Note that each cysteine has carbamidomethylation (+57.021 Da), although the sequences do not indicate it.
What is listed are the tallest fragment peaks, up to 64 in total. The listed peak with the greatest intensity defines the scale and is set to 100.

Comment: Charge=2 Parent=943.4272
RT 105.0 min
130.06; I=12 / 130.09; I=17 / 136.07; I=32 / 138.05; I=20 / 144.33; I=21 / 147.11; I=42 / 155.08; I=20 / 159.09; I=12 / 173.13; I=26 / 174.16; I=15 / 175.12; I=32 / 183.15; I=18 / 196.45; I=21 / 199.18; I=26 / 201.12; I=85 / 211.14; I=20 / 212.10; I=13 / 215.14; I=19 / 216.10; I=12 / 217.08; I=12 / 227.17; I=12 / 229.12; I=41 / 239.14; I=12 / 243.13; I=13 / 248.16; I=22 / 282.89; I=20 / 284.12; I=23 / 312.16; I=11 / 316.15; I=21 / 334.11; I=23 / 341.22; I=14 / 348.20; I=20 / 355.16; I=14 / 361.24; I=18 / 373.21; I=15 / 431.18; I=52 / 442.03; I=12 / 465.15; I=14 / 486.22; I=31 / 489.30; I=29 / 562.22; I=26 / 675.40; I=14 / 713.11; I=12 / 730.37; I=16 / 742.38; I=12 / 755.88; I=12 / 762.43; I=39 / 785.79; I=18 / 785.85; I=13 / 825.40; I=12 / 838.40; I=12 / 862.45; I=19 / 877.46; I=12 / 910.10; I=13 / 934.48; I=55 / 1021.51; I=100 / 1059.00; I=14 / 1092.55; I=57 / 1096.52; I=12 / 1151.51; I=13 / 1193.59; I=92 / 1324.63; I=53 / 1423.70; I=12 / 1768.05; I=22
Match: DISDMMTASGDSSVQLTK (very strong, 99%)
Modified residues: none
Precursor error: -2.5 ppm
Intensity explained: 56%
Bonds covered: 15 of 17
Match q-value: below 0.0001
Protein: CAP-Gly domain containing linker protein 1 (CLIP1, A0A671VVG4)
Protein positions: 896-913
Taxon: Sparus aurata
Neutral mass: 1884.840 Da
Peak identities:
y1-NH3 130.09
y1 147.11
a2 201.12
internal LT 215.14
internal ASG 216.10
b2 229.12
y2 248.16
b3 316.15
internal SDM 334.11
internal VQL 341.22
y3 361.24
b4 431.18
internal SDMM 465.15
y4 489.30
b5 562.22
y6 675.40
y7 762.43
y15^2 785.85
y8 877.46
y9 934.48
y10 1021.51
y11 1092.55
y12 1193.59
y13 1324.63

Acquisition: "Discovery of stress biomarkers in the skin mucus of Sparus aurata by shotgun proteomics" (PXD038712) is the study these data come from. Sample from Sparus aurata. Recorded for this sample: material: skin mucus; treatment: hypoxia. Protease used: trypsin. The experiment used Q Exactive as its mass spectrometer.